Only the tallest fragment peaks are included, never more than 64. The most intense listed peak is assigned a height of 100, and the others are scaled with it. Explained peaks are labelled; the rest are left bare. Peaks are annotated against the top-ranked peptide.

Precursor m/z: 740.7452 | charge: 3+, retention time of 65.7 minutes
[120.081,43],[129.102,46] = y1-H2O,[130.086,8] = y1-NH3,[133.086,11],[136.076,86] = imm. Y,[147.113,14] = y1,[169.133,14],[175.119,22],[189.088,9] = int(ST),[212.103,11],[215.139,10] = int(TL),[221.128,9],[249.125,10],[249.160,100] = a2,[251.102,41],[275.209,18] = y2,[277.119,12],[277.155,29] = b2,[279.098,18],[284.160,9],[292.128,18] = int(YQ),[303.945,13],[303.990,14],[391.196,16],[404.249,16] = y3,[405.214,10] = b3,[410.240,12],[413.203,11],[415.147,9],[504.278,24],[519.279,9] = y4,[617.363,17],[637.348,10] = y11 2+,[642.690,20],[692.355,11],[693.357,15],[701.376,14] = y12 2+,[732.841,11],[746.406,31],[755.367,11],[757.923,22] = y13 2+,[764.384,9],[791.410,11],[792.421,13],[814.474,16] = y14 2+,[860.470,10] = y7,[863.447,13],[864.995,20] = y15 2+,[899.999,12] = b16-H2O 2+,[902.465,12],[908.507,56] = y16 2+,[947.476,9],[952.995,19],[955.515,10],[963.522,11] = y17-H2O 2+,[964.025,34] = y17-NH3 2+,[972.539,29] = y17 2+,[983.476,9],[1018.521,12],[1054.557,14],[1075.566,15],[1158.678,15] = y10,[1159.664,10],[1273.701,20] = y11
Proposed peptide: LYQSTLLQDGLKDLLDEKK (0.99)
Mods: none; Calculated mass: 2219.2049 Da; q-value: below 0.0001; Taxon: Homo sapiens; Residues whose order the peaks leave open: L1-Y2, G10-K12, D13-L15
Apparently also in the isolation window: DYFEEYGKIDTIEIITDR, 3+, precursor 740.70. Ions: 175.119 y1; 279.098 b2; 391.196 y3; 504.278 y4; 617.363 y5; 746.406 y6; 1075.566 y9

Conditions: Organism of origin: Homo sapiens. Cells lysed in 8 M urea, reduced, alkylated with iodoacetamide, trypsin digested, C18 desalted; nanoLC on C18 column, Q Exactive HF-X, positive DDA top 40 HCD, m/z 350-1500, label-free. The sample: strain: RD cell line; EV-A71 strain H; material: cells; medium: DMEM with 2% FBS; treatment: EV-A71 infection + vehicle (PBS); dose: MOI 0.01; time: 24 h. Proteins were subjected to digestion with trypsin. Precursor fragmentation: HCD.